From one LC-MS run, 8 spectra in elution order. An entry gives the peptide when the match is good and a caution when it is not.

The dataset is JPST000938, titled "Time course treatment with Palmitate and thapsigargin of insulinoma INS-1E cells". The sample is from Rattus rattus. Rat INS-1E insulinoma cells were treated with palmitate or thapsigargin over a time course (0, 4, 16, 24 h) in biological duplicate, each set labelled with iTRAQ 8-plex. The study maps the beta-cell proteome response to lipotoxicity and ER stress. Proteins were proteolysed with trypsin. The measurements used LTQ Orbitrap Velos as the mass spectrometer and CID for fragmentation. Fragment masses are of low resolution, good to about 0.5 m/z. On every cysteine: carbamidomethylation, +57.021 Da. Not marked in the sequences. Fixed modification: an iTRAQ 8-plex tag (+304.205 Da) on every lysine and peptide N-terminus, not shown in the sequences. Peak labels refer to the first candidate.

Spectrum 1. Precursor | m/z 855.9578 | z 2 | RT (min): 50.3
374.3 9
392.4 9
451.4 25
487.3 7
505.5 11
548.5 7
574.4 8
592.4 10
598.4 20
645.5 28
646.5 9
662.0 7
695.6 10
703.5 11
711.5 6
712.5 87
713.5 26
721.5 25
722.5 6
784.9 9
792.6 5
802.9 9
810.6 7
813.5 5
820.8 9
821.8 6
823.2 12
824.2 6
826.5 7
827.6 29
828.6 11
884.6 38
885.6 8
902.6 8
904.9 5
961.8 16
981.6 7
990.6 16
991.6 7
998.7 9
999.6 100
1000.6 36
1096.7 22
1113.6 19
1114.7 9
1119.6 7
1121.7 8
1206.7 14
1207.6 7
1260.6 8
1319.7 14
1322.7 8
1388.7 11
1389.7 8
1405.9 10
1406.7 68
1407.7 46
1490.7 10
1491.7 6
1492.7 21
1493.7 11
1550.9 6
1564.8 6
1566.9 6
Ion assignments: 999.6 is b6; 712.5 is y3; 884.6 is b5; 1000.6 is b6 isotope; 827.6 is y4; 713.5 is y3 isotope; 451.4 is y1; 721.5 is b4; 598.4 is y2; 1113.6 is b7; 990.6 is y5; 1206.7 is y7; 1319.7 is y8; 703.5 is b4-H2O; 505.5 is b2; 828.6 is y4 isotope; 592.4 is b3; 695.6 is y3-NH3; 1114.7 is b7 isotope; 392.4 is b1; 574.4 is b3-H2O; 1260.6 is b8; 885.6 is b5 isotope; 991.6 is y5 isotope; 487.3 is b2-H2O; 810.6 is y4-NH3; 981.6 is b6-H2O; 1207.6 is y7 isotope; 1119.6 is y6; 722.5 is b4 isotope
Matches:
1. SLSEYN[+0.9840]NFK, probability 0.85
2. SLSEYNN[+0.9840]FK, probability 0.10
The fragments leave the site open.
PTMs: deamidation on N6; Theoretical neutral mass: 1709.9086 Da

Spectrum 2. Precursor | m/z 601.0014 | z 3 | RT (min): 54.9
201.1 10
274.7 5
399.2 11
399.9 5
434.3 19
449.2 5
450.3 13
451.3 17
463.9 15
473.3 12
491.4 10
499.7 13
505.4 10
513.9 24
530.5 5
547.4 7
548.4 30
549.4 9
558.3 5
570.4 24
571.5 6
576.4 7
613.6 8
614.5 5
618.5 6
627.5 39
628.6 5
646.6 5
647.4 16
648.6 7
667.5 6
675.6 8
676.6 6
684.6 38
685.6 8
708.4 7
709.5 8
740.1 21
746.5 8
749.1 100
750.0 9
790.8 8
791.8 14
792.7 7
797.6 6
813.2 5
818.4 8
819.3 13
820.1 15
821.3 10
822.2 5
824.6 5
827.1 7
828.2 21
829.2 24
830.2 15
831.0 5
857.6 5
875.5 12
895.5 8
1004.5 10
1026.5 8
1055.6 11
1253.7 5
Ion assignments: none made
Matches: no confident match

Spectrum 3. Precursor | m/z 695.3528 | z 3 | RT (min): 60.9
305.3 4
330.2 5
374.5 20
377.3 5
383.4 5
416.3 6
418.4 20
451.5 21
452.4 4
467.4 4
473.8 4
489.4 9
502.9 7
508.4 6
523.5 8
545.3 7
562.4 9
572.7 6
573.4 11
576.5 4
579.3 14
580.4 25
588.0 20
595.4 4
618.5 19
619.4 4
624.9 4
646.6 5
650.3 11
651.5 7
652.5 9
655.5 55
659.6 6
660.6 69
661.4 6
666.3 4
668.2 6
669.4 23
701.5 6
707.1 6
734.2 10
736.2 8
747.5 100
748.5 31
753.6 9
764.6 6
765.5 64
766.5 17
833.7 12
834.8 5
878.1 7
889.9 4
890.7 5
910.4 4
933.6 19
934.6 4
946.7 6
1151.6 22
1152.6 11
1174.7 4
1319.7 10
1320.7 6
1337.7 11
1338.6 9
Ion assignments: 747.5 is y7; 660.6 is y13^2+; 765.5 is b4; 748.5 is y7 isotope; 669.4 is b10^2+; 1151.6 is y11; 418.4 is b1; 374.5 is y7^2+; 588.0 is b9^2+; 933.6 is b6; 618.5 is b3; 766.5 is b4 isotope; 579.3 is y5; 650.3 is y6; 1337.7 is b10; 1152.6 is y11 isotope; 1319.7 is y13; 734.2 is y14^2+; 562.4 is y5-NH3; 489.4 is b2; 753.6 is b12^2+; 1338.6 is b10 isotope; 946.7 is b16-H2O^2+; 1320.7 is y13 isotope; 416.3 is y4; 1174.7 is b9; 619.4 is b3 isotope; 934.6 is b6 isotope; 576.5 is y11^2+
Matches:
1. LAEM[+15.9949]PAD[-18.0106]SGYPAYLGAR, probability 0.50
2. LAEM[+15.9949]PADS[-18.0106]GYPAYLGAR, probability 0.40
The fragments leave the site open.

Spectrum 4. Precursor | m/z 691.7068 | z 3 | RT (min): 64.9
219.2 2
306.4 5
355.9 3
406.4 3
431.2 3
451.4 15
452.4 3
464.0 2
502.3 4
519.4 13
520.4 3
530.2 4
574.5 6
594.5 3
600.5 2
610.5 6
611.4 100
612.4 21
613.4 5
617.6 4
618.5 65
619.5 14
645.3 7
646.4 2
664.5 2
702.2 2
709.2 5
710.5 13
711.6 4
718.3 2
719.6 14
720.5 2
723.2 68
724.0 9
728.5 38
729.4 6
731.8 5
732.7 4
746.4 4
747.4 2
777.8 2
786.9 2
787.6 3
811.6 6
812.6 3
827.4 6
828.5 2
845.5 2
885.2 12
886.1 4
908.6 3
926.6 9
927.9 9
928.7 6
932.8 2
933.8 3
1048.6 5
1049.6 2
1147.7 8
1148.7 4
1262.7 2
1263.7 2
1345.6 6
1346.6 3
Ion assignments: 611.4 is y2; 723.2 is b10-H2O^2+; 618.5 is b3; 728.5 is y9^2+; 612.4 is y2 isotope; 451.4 is y1; 619.5 is b3 isotope; 719.6 is y9-H2O^2+; 710.5 is y3; 519.4 is b2; 926.6 is y5; 1147.7 is b7; 811.6 is y4; 574.5 is b7^2+; 1048.6 is b6; 306.4 is y2^2+; 1148.7 is b7 isotope; 711.6 is y3 isotope; 908.6 is y5-H2O; 594.5 is y2-NH3; 812.6 is y4 isotope; 520.4 is b2 isotope; 355.9 is y3^2+; 452.4 is y1 isotope; 1262.7 is b8; 464.0 is y5^2+; 1049.6 is b6 isotope; 1263.7 is b8 isotope
Matches:
1. TIVPW[+31.9898]DVDTVCK, probability 0.80

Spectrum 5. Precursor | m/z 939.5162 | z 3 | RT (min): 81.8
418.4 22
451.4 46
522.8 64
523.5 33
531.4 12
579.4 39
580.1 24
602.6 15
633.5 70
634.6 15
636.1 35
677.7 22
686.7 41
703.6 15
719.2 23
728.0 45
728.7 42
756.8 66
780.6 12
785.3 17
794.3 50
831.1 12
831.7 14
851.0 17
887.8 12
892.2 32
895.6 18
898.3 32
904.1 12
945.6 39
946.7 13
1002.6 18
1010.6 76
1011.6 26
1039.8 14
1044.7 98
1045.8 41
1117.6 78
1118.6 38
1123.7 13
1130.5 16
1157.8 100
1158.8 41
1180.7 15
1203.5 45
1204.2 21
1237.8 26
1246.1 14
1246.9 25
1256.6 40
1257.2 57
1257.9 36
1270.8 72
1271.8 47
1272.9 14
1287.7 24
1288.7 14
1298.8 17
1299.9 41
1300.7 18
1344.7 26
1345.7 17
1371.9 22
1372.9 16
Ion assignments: 1157.8 is b9; 1044.7 is b8; 1117.6 is y6; 1270.8 is b10; 794.3 is b14^2+; 1271.8 is b10 isotope; 451.4 is y1; 728.0 is b12-H2O^2+; 1045.8 is b8 isotope; 686.7 is b11^2+; 1158.8 is b9 isotope; 945.6 is b7; 1118.6 is y6 isotope; 636.1 is b10^2+; 1344.7 is y9; 1287.7 is y8; 677.7 is b11-H2O^2+; 418.4 is b1; 1371.9 is b11; 1002.6 is y5; 785.3 is b14-H2O^2+; 1345.7 is y9 isotope; 1372.9 is b11 isotope; 602.6 is b3; 703.6 is b4; 831.7 is b6; 1288.7 is y8 isotope; 946.7 is b7 isotope; 531.4 is b2
Matches:
1. ILATGANVILTTGGIDDM[+31.9898]CLK, probability 0.85
PTMs: dioxidation on M18; Theoretical neutral mass: 2815.5285 Da

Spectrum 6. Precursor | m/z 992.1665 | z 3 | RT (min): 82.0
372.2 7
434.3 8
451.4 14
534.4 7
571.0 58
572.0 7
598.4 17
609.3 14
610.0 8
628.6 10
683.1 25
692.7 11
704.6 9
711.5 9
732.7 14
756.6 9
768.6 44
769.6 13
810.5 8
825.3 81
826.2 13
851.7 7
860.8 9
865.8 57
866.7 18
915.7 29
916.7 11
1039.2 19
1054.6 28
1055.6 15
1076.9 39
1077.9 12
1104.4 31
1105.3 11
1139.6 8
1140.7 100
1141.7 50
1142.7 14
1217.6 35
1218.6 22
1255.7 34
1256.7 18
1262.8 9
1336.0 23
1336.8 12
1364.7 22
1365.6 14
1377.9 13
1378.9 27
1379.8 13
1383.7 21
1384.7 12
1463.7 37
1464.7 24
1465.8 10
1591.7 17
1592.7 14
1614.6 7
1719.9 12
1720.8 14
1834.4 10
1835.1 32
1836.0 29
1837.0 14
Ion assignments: 1140.7 is y7; 825.3 is b11^2+; 571.0 is y7^2+; 1141.7 is y7 isotope; 768.6 is y4; 1463.7 is b9; 1217.6 is b7; 1255.7 is y8; 1835.1 is b13; 1104.4 is b16^2+; 915.7 is y5; 1836.0 is b13 isotope; 1054.6 is b6; 683.1 is b8^2+; 1464.7 is b9 isotope; 1364.7 is b8; 1218.6 is b7 isotope; 1383.7 is y10; 1256.7 is y8 isotope; 1591.7 is b10; 598.4 is y2; 1055.6 is b6 isotope; 1365.6 is b8 isotope; 609.3 is b7^2+; 451.4 is y1; 1720.8 is b12 isotope; 1592.7 is b10 isotope; 769.6 is y4 isotope; 1384.7 is y10 isotope; 1719.9 is b12; 692.7 is y10^2+; 916.7 is y5 isotope; 628.6 is y8^2+; 860.8 is b12^2+; 711.5 is y3; 756.6 is y11^2+; 810.5 is b4; 434.3 is b1; 851.7 is b12-H2O^2+
Matches:
1. EW[+31.9898]TGPFYFVQGADPQFGLM[+15.9949]K, probability 0.85
PTMs: dioxidation on W2 and oxidation on M19; Theoretical neutral mass: 2973.4832 Da

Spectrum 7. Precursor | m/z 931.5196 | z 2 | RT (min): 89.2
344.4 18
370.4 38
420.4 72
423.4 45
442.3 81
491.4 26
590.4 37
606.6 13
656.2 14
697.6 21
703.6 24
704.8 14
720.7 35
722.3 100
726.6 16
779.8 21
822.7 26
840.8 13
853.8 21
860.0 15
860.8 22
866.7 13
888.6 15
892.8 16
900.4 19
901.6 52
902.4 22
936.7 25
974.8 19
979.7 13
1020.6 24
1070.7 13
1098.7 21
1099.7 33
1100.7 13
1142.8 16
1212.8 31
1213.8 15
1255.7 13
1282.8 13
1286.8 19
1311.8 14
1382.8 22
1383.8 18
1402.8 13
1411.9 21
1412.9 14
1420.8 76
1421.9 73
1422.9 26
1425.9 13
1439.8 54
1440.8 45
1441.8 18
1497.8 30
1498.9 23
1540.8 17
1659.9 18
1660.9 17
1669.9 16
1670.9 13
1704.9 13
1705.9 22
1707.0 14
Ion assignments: none made
Matches: no confident match

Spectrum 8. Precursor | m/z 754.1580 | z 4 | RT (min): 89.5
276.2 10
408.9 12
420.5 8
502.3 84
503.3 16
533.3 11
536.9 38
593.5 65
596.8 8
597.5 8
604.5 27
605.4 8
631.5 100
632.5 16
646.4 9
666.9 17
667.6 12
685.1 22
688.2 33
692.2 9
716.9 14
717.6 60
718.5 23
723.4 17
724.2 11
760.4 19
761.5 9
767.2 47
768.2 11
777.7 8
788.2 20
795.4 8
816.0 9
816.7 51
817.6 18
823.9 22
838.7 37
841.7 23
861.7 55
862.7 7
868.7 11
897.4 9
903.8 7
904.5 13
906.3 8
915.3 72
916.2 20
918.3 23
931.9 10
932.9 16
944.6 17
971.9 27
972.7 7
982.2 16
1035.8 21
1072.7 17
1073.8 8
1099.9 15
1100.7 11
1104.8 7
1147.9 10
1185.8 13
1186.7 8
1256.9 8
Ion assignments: none made
Matches: not identified